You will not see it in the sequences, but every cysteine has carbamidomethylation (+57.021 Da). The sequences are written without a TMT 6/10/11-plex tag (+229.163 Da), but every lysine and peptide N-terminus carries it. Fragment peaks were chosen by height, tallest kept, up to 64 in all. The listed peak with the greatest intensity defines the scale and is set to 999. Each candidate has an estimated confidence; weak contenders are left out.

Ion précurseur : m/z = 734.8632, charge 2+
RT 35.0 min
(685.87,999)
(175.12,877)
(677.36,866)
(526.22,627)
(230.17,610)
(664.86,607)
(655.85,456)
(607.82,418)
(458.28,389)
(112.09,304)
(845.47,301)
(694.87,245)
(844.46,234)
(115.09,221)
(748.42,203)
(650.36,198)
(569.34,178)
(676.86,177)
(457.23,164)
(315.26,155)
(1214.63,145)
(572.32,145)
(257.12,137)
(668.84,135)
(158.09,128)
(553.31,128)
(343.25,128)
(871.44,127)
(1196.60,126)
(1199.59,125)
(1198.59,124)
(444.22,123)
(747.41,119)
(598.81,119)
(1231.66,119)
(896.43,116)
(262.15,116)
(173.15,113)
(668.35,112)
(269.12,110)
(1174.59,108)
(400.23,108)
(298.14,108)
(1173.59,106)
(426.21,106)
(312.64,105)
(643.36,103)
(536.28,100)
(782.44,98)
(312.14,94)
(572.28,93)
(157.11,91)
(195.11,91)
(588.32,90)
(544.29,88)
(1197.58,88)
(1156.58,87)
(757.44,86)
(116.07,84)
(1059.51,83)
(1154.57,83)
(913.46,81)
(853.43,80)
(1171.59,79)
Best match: LDNARQS(ph)AER, probability 90%
Modifications: phosphorylation on S7
Molecular formula: C53[13C]4H99N19[15N]O23P
Intensity explained: 36%
Protein's organism: Homo sapiens
Stretches of unproven order: Q6-E9
Explained peaks: imm(R-NH3) at 112.09 | y1-H2O at 157.11 | y1-NH3 at 158.09 | y1 at 175.12 | whole tag at 230.17 | a1 at 315.26 | b1 at 343.25 | b5^2 at 400.23 | y4-H3PO4 at 444.22 | y8-H3PO4^2 at 457.23 | b2 at 458.28 | y5-H3PO4 at 572.28 | b3 at 572.32 | b9-H3PO4^2 at 598.81 | b4 at 643.36 | parent-H3PO4^2 at 685.87 | b5-NH3 at 782.44 | y8-H3PO4 at 913.46

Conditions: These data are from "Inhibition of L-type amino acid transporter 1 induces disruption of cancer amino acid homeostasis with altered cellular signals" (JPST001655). The sample material stems from Homo sapiens. Sample conditions: material: biliary tract cancer cells; strain: KKU-100; time: 15 min; extract: Fe(III)-IMAC phosphopeptide enrichment. Digestion enzyme: trypsin. The mass spectrometer was Q Exactive.